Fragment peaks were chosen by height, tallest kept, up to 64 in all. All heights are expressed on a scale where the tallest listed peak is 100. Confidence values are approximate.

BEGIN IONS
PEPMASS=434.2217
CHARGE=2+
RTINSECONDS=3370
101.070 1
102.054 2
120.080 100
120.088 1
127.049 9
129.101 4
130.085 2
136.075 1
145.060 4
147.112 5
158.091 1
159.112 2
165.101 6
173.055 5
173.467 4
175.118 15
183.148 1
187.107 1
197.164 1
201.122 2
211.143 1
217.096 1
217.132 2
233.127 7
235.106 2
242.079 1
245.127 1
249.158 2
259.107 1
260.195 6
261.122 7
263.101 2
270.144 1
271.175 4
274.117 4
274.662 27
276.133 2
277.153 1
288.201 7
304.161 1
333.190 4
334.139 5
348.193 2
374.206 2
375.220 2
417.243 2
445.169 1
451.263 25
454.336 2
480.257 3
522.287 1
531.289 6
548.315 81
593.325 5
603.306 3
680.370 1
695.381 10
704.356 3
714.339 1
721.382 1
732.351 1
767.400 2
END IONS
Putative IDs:
1) GDFPYIR (99%)
Elemental formula: C41H58N10O11
Calculated mass: 866.4287 Da
Explained intensity: 76%
Backbone bonds with an ion: 5 of 6
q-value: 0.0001
Ions assigned: 175.118 [y1], 288.201 [y2], 451.263 [y3], 548.315 [y4], 274.662 [y4²⁺], 695.381 [y5], 348.193 [y5²⁺], 173.055 [b2], 158.091 [y1-NH3], 271.175 [y2-NH3], 531.289 [y4-NH3], 145.060 [a2], 217.132 [internal FP-CO], 233.127 [internal PY-CO], 235.106 [internal DF-CO], 245.127 [internal FP], 249.158 [internal YI-CO], 261.122 [internal PY], 263.101 [internal DF], 277.153 [internal YI], 374.206 [internal PYI], 120.080 [imm. F], 136.075 [imm. Y]

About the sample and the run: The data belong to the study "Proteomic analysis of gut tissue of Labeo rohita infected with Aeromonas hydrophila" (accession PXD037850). Sampled organism(s): Labeo rohita. Sample conditions: material: intestine tissue; treatment: vehicle (PBS injection); time: 48 hours post infection. Proteins were digested with trypsin. Fragmentation was carried out by HCD, with Orbitrap Fusion as the instrument.